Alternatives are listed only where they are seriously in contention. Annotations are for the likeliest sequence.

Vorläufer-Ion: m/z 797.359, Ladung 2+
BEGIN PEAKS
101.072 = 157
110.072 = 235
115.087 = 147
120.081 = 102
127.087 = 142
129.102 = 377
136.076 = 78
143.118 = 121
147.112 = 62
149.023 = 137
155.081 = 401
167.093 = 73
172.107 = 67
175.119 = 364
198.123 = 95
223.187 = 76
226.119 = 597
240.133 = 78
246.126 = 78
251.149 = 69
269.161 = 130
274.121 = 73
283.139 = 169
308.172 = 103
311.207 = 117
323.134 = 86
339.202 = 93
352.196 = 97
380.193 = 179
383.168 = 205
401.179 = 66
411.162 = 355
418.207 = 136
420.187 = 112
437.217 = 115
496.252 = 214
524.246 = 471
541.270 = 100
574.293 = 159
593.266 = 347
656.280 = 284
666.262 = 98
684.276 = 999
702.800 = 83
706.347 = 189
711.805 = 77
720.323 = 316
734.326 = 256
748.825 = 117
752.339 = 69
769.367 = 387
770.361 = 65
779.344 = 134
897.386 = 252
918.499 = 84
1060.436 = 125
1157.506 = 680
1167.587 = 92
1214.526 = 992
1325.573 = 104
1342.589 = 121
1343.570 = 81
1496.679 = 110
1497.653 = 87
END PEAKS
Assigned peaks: y1 +R 175.119, y4 +GAD 418.207, y6 +GV 574.293, y7 +C(cam) 734.326, y8 +Y 897.386, y9 +Y 1060.436, y10 +P 1157.506, y11 +G 1214.526, y12 +Q 1342.589, y13(2+) +P 720.323, y14 +G 1496.679, y14(2+) 748.825, b2 +PG 155.081, b4 +PQ 380.193, b5 +G 437.217, y4-NH3 401.179, y12-NH3 1325.573, y13-NH3(2+) 711.805, b5-NH3 420.187, a2 127.087, a4 352.196, internal GPQ 283.139, Q immonium 101.072, Y immonium 136.076
Candidates:
1. PGPQGPYYC(cam)GVGADR [0.99]
Monoisotopic mass: 1592.7042 Da; Share of listed intensity explained: 42%; Stretches of unproven order: G10-V11, G12-D14

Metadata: Sample: Homo sapiens. Sample conditions: material: liver tissue; method: LC-MS/MS, Q Exactive HF. For these spectra the fragmentation method was HCD.